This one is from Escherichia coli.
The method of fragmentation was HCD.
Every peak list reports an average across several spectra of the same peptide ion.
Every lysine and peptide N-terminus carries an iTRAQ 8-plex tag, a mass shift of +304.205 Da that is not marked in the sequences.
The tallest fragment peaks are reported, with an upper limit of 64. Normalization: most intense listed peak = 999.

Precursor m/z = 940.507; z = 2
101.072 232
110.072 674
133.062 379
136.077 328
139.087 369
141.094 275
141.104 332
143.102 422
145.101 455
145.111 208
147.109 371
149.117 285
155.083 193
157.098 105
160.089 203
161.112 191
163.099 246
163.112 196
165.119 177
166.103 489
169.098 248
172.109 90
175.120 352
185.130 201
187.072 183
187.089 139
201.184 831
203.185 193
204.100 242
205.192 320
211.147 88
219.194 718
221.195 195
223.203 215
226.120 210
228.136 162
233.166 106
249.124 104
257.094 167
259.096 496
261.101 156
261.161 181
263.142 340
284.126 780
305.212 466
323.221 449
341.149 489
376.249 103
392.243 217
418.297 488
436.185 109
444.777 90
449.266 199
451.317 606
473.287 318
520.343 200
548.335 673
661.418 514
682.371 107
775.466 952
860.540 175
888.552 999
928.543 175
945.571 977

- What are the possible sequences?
  SGVINLGPADSTFLAN (almost certain)

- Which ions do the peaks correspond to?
  133.062 is y1, 204.100 is y2, 392.243 is b1, 449.266 is b2, 548.335 is b3, 661.418 is b4, 775.466 is b5, 888.552 is b6, 945.571 is b7, 187.072 is y2-17, 928.543 is b7-17, 520.343 is a3, 226.120 is internal GPA, 284.126 is internal PAD, 341.149 is internal GPAD, 305.212 is tag ion

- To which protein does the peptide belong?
  N-methyl-L-tryptophan oxidase (solA, P40874), residues 87 to 102.

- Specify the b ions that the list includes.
  b1, b2, b3, b4, b5, b6 and b7.